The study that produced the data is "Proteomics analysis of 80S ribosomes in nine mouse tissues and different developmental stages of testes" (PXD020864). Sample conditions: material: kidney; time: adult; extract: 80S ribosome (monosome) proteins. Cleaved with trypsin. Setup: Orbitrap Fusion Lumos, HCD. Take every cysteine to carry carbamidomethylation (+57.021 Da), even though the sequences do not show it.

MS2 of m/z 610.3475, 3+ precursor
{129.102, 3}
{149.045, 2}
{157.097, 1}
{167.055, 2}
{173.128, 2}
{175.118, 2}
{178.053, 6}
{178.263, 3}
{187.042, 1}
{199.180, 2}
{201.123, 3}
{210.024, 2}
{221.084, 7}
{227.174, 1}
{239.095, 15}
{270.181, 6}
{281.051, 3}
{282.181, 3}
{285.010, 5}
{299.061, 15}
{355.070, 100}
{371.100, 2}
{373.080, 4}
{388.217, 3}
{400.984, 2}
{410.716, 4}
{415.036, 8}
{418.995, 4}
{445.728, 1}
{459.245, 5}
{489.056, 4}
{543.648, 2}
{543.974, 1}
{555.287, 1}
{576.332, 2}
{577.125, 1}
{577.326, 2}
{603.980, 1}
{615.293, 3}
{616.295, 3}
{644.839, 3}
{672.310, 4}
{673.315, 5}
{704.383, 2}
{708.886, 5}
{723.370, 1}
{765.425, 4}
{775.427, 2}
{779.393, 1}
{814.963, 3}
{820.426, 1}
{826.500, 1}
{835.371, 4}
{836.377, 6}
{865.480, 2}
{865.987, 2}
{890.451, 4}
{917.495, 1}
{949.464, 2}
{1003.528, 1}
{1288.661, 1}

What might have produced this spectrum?
VTVLKGDILDAQCLKR
ID confidence: very strong

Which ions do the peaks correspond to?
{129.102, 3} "unknown"
{149.045, 2} "unknown"
{157.097, 1} "unknown"
{167.055, 2} "unknown"
{173.128, 2} "a2"
{175.118, 2} "y1"
{178.053, 6} "unknown"
{178.263, 3} "unknown"
{187.042, 1} "unknown"
{199.180, 2} "unknown"
{201.123, 3} "b2"
{210.024, 2} "unknown"
{221.084, 7} "unknown"
{227.174, 1} "unknown"
{239.095, 15} "unknown"
{270.181, 6} "unknown"
{281.051, 3} "unknown"
{282.181, 3} "b3-18"
{285.010, 5} "unknown"
{299.061, 15} "unknown"
{355.070, 100} "unknown"
{371.100, 2} "unknown"
{373.080, 4} "unknown"
{388.217, 3} "y6^2+"
{400.984, 2} "unknown"
{410.716, 4} "unknown"
{415.036, 8} "unknown"
{418.995, 4} "unknown"
{445.728, 1} "y7^2+"
{459.245, 5} "unknown"
{489.056, 4} "unknown"
{543.648, 2} "unknown"
{543.974, 1} "unknown"
{555.287, 1} "unknown"
{576.332, 2} "y4"
{577.125, 1} "unknown"
{577.326, 2} "y15^3+"
{603.980, 1} "unknown"
{615.293, 3} "unknown"
{616.295, 3} "unknown"
{644.839, 3} "y11^2+"
{672.310, 4} "unknown"
{673.315, 5} "unknown"
{704.383, 2} "y5"
{708.886, 5} "y12^2+"
{723.370, 1} "unknown"
{765.425, 4} "y13^2+"
{775.427, 2} "y6"
{779.393, 1} "unknown"
{814.963, 3} "y14^2+"
{820.426, 1} "unknown"
{826.500, 1} "b8"
{835.371, 4} "unknown"
{836.377, 6} "unknown"
{865.480, 2} "y15^2+"
{865.987, 2} "y15^2+ isotope"
{890.451, 4} "y7"
{917.495, 1} "unknown"
{949.464, 2} "unknown"
{1003.528, 1} "y8"
{1288.661, 1} "y11"
Likely interfering peptide: GVLLYGPPGCGK (2+, m/z 609.32): b2 (157.097); b3 (270.181); y6 (615.293); y7 (672.310); y8 (835.371)